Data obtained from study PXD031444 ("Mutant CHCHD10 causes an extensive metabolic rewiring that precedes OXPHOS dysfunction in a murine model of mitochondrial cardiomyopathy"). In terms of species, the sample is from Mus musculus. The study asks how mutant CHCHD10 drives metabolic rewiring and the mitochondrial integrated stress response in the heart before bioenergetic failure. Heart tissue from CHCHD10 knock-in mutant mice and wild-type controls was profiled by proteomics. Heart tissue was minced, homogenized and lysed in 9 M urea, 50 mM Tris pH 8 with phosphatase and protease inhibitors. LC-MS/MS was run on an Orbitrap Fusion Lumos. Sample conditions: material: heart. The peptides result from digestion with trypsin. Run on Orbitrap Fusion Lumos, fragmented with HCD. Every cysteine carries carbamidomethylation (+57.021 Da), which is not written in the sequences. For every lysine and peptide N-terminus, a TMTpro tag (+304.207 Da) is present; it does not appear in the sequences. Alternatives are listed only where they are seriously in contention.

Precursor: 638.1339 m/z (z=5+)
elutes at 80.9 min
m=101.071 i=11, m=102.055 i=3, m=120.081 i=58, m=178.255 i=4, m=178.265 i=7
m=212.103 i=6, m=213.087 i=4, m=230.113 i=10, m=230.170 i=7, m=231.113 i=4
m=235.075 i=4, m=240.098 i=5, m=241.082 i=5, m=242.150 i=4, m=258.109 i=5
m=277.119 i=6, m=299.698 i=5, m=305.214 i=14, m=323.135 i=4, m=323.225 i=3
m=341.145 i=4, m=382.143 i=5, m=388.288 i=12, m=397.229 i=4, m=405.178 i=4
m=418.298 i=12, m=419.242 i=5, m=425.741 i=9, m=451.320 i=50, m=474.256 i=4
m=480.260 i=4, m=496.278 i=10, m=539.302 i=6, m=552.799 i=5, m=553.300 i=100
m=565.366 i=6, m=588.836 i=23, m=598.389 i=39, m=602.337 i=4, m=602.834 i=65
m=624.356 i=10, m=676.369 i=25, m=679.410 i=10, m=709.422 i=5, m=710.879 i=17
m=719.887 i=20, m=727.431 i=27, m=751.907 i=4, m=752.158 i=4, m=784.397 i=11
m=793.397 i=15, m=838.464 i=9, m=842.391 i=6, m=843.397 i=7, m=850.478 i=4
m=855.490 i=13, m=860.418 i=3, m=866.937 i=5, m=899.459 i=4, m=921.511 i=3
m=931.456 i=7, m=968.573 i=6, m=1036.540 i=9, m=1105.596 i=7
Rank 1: RIEGGSSNVFSM[+15.9949]FEQTQIQEFK
Match confidence: near certain
Alternative assignments: none
Elemental formula: C128[13C]14H222N32[15N]4O44S
Matched intensity: 75%
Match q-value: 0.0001
Neutral mass: 3185.633 Da
What each peak is:
mz,ion
101.071,imm. Q
102.055,imm. E
120.081,imm. F
212.103,int(QT-H2O)
230.113,int(QT)
235.075,int(SM[+15.9949])
240.098,int(EQ-H2O)
242.150,int(QI)
258.109,int(EQ)
277.119,int(FE)
299.698,y2(2+)
305.214,intact tag
382.143,int(FSM[+15.9949])
405.178,int(FEQ)
419.242,y4-H2O(2+)
451.320,y1
496.278,b7(2+)
553.300,b8(2+)
598.389,y2
602.834,b9(2+)
676.369,b10(2+)
709.422,y3-H2O
710.879,b11-H2O(2+)
719.887,b11(2+)
727.431,y3
784.397,b12-H2O(2+)
793.397,b12(2+)
838.464,y4-NH3
855.490,y4
866.937,b13(2+)
931.456,b14(2+)
968.573,y5
1105.596,b8